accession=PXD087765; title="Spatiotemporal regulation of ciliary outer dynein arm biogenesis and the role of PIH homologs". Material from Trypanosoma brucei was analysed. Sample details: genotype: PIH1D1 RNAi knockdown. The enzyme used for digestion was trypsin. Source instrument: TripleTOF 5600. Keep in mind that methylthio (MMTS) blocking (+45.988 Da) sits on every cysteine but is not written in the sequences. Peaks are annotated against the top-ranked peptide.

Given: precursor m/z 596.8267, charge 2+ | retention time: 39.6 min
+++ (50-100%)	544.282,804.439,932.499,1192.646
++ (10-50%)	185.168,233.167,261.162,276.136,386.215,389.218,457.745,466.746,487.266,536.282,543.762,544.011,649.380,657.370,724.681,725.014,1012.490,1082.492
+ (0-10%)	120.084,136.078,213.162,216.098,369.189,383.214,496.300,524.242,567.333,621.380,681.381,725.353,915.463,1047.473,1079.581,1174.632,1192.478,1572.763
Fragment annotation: {"y5": 544.282, "y7": 804.439, "parent": 1192.646, "y8": 932.499, "y6": 657.370, "b3": 389.218, "y3": 386.215, "a2": 233.167, "b5": 649.380, "int. FQ": 276.136, "y4": 487.266, "b4": 536.282, "b2": 261.162, "y8^2": 466.746, "y8-H2O^2": 457.745, "y9": 1079.581, "y8-NH3": 915.463, "a5": 621.380, "imm F": 120.084, "y3-NH3": 369.189}
Proposed peptides:
- IFQFLGTPNR [99%]
Chemical formula: C56H85N15O14
Calculated monoisotopic mass: 1191.6400 Da
Error: -1.0 ppm
Explained intensity: 66%
Bonds covered: 7 of 9
Protein match: Cell division control protein 2 homolog 1 (CRK1, P38973)
Location: 215-224
Organism: Trypanosoma brucei
Residues the ladder does not order: P8-R10